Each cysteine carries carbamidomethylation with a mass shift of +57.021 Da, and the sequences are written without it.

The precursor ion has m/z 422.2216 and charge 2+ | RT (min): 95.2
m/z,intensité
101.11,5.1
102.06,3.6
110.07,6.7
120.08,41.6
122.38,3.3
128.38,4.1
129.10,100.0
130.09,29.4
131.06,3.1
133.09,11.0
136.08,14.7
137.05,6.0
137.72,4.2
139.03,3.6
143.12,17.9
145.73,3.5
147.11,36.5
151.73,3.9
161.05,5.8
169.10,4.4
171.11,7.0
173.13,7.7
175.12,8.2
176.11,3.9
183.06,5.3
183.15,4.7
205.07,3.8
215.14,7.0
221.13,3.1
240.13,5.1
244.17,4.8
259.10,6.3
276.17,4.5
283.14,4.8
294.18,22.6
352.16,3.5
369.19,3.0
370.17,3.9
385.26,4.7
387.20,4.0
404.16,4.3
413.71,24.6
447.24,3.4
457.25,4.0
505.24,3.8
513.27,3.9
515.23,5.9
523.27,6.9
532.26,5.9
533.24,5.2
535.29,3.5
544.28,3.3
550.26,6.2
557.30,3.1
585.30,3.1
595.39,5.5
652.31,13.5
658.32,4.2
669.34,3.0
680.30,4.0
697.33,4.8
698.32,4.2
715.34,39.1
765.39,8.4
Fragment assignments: 101.11 -> a1+, 120.08 -> F immonium, 129.10 -> y1-H2O+, 130.09 -> y1-NH3+, 136.08 -> Y immonium, 147.11 -> y1+, 169.10 -> b2-NH3+, 259.10 -> int(GNS), 276.17 -> y2-H2O+, 283.14 -> b3-NH3+, 294.18 -> y2+, 369.19 -> b4-H2O+, 370.17 -> b4-NH3+, 387.20 -> b4+, 413.71 -> prec-NH3++, 457.25 -> y3+, 532.26 -> b5-H2O+, 533.24 -> b5-NH3+, 544.28 -> y4+, 550.26 -> b5+, 658.32 -> y5+, 669.34 -> a6+, 680.30 -> b6-NH3+, 697.33 -> b6+, 698.32 -> y6-NH3+, 715.34 -> y6+
Proposed peptide: KGNSYFK [high]
Modifications: none
Molecular formula: C39H58N10O11
Calculated mass: 842.4287 Da
Mass error: -0.0 ppm
Explained intensity: 65%
Residues whose order the peaks leave open: none

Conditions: The sample was sourced from Marchantia polymorpha. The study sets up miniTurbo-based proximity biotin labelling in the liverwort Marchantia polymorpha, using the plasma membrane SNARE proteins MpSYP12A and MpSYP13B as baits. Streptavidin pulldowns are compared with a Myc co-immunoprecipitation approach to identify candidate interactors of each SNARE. Proteins were proteolysed with trypsin. Run on Q Exactive, fragmented with HCD.